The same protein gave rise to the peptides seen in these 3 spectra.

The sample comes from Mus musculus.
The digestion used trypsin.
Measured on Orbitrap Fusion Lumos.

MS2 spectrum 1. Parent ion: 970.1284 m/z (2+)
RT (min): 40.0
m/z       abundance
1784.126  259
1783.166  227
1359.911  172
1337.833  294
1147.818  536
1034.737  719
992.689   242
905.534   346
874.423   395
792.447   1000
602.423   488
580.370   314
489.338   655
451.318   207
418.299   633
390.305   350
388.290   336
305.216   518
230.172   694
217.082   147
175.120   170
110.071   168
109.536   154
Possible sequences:
  [TMTpro]-LAIK[TMTpro]LPDEK[TMTpro], almost certain, 99%
Labelled peaks: 792.447 -> y4, 1034.737 -> b4, 489.338 -> b2, 418.299 -> b1, 1147.818 -> b5, 305.216 -> cleaved tag, 602.423 -> b3, 390.305 -> a1, 905.534 -> y5, 580.370 -> y2, 1337.833 -> y6, 451.318 -> y1, 1359.911 -> b7

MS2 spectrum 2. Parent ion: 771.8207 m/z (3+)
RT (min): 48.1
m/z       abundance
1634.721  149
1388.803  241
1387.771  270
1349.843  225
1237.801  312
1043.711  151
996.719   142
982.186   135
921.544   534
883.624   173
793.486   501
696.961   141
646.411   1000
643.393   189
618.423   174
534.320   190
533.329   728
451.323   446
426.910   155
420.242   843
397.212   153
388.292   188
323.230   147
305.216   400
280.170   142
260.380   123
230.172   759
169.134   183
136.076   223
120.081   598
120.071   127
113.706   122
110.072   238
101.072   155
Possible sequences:
  [TMTpro]-DLLFQPVAELK[TMTpro]K[TMTpro], almost certain, 99%
Labelled peaks: 646.411 -> b3, 420.242 -> b1, 533.329 -> b2, 120.081 -> imm(F), 921.544 -> b5, 793.486 -> b4, 451.323 -> y1, 305.216 -> cleaved tag, 618.423 -> a3, 883.624 -> y2, 101.072 -> imm(Q), 397.212 -> int(PVAE), 996.719 -> y3, 696.961 -> y7^2

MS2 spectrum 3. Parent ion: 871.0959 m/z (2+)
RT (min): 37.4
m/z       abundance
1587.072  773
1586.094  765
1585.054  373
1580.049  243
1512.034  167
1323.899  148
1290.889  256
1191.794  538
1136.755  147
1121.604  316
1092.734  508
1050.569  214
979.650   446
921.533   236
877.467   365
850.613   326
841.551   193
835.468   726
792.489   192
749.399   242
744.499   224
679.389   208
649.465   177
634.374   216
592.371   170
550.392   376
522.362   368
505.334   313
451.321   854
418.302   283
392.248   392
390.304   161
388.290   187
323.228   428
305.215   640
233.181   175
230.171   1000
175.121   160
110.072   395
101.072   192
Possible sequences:
  [TMTpro]-IK[TMTpro]ELVVK[TMTpro], almost certain, 99%
Labelled peaks: 451.321 -> y1, 305.215 -> cleaved tag, 1191.794 -> b5, 1092.734 -> b4, 979.650 -> b3, 550.392 -> y2, 850.613 -> b2, 418.302 -> b1, 1290.889 -> b6, 649.465 -> y3, 390.304 -> a1, 1323.899 -> y6
Likely also present: [TMTpro]-STVSIEEAVAK[TMTpro]/2 at m/z 871.52, with 522.362 -> y2, 592.371 -> b3, 792.489 -> b5, 921.533 -> b6, 1050.569 -> b7, 1121.604 -> b8

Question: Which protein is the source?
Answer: ATP-dependent 6-phosphofructokinase, platelet type (Pfkp, Q9WUA3).

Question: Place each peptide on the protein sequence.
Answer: IKELVVK (287-293), LAIKLPDEK (396-404), DLLFQPVAELKK (725-736).

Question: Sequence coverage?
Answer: Sequence coverage is 4% (28 of 784 residues).